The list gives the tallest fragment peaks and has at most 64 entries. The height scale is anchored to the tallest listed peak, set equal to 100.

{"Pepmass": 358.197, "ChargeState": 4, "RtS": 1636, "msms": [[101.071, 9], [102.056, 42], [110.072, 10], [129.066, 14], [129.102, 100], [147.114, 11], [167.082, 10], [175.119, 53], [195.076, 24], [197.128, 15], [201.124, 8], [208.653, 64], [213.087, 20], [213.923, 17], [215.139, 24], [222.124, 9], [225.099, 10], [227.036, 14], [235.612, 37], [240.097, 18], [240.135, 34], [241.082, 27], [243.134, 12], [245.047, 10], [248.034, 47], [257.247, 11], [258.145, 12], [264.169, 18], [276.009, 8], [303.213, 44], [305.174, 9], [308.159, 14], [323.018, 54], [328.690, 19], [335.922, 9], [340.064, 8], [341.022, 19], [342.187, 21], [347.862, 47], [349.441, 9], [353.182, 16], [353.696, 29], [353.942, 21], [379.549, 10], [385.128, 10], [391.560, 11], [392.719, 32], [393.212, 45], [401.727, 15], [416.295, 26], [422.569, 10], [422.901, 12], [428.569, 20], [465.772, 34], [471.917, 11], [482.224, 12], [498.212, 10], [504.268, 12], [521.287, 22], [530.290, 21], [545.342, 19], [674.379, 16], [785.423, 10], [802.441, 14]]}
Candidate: QELEKQEELKR (confident)
Calculated mass: 1428.7573 Da | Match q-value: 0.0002 | Measured neutral mass: 1428.759 Da | Order not fixed by the main ion series: Q1-E2
Identified fragments:
  101.07 a1
  102.06 immonium E
  175.12 y1
  208.65 y3²⁺
  215.14 internal-EL-CO
  240.10 b2-H2O
  240.14 internal-EK-H2O
  241.08 b2-NH3
  243.13 internal-EL
  258.15 internal-EK
  264.17 y4-H2O²⁺
  303.21 y2
  328.69 y5-H2O²⁺
  353.18 b3-H2O
  353.70 parent-H2O⁴⁺
  353.94 parent-NH3⁴⁺
  391.56 y9³⁺
  392.72 y6-H2O²⁺
  393.21 y6-NH3²⁺
  401.73 y6²⁺
  416.30 y3
  465.77 y7²⁺
  482.22 b4-H2O
  521.29 y8-H2O²⁺
  530.29 y8²⁺
  545.34 y4
  674.38 y5
  785.42 y6-NH3
  802.44 y6

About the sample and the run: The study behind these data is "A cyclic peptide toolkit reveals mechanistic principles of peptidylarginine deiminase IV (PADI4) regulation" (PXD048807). The origin of the sample is Mus musculus. The sample: strain: E14 mouse embryonic stem cells; material: cell lysate; genotype: stable expression of human PADI4; extract: cyclic peptide pull-down. The digesting enzyme was trypsin. Instrument: Q Exactive; fragmentation: HCD.